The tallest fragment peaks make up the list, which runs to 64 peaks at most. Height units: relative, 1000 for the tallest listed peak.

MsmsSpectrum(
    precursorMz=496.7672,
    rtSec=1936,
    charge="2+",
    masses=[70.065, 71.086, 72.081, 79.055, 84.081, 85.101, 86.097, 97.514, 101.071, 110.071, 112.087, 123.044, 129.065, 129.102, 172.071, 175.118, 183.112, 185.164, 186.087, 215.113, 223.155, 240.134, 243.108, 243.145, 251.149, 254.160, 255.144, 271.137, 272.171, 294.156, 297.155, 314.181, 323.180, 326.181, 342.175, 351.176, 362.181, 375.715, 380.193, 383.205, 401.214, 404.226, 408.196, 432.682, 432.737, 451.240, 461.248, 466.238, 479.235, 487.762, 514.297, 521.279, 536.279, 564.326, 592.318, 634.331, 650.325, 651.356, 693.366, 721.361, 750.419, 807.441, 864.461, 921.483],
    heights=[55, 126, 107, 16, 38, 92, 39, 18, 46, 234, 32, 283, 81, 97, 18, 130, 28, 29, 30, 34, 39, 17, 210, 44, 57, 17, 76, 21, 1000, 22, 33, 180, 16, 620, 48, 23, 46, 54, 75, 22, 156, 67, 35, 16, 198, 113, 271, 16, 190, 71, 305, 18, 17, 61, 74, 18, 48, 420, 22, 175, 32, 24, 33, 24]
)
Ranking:
1. AGGGVHIEPR (confidence 0.99)
Monoisotopic mass: 991.5199 Da
Matched intensity: 85%
Protein: NADH dehydrogenase [ubiquinone] 1 beta subcomplex subunit 2, mitochondrial (NDUFB2, O95178)
Position in protein: 34-43
Observed mass: 991.520 Da
Fragment annotation: 175.118 is y1; 272.171 is y2; 401.214 is y3; 514.297 is y4; 651.356 is y5; 326.181 is y5²⁺; 750.419 is y6; 375.715 is y6²⁺; 807.441 is y7; 404.226 is y7²⁺; 864.461 is y8; 432.737 is y8²⁺; 921.483 is y9; 461.248 is y9²⁺; 129.065 is b2; 186.087 is b3; 243.108 is b4; 342.175 is b5; 479.235 is b6; 592.318 is b7; 721.361 is b8; 254.160 is y2-H2O; 255.144 is y2-NH3; 383.205 is y3-H2O; 634.331 is y5-NH3; 101.071 is a2; 215.113 is a4; 314.181 is a5; 451.240 is a6; 564.326 is a7; 693.366 is a8; 487.762 is p-H2O²⁺; 172.071 is int(GGG); 223.155 is int(HI-CO); 251.149 is int(HI); 271.137 is int(GGGV); 294.156 is int(GVH); 351.176 is int(GGVH); 362.181 is int(HIE-H2O); 380.193 is int(HIE); 70.065 is imm(P); 72.081 is imm(V); 86.097 is imm(L/I); 110.071 is imm(H); 112.087 is imm(R-NH3)

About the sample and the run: Organisms in this study: Homo sapiens and Mus musculus. The sample was digested using trypsin. MS instrument: Q Exactive.